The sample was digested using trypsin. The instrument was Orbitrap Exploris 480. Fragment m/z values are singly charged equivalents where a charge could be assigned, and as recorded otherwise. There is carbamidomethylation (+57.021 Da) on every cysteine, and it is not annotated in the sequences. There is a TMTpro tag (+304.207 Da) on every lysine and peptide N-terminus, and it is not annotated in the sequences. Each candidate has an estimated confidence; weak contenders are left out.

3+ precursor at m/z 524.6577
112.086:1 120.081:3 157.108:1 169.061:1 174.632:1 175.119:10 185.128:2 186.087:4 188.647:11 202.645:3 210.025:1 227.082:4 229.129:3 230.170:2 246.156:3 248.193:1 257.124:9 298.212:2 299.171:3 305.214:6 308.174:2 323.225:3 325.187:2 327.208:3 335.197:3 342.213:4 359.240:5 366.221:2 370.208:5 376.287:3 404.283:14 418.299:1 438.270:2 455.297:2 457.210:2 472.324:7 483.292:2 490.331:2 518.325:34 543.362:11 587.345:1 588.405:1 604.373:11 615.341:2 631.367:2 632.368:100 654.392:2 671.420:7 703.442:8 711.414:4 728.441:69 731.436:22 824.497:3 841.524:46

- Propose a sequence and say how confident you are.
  {"VNNVIGQALLAR": "99%"}

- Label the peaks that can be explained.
  175.119 (y_1) | 246.156 (y_2) | 359.240 (y_3) | 472.324 (y_4) | 543.362 (y_5) | 671.420 (y_6) | 728.441 (y_7) | 841.524 (y_8) | 404.283 (b_1) | 518.325 (b_2) | 632.368 (b_3) | 731.436 (b_4) | 157.108 (y_1-H2O) | 229.129 (y_2-NH3) | 342.213 (y_3-NH3) | 455.297 (y_4-NH3) | 654.392 (y_6-NH3) | 711.414 (y_7-NH3) | 824.497 (y_8-NH3) | 615.341 (b_3-NH3) | 376.287 (a_1) | 490.331 (a_2) | 604.373 (a_3) | 703.442 (a_4) | 185.128 (int(AL)) | 186.087 (int(GQ)) | 257.124 (int(GQA)) | 298.212 (int(ALL)) | 299.171 (int(IGQ)) | 370.208 (int(IGQA)) | 112.086 (imm R-NH3) | 305.214 (whole tag)

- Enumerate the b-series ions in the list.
  b1, b2, b3 and b4.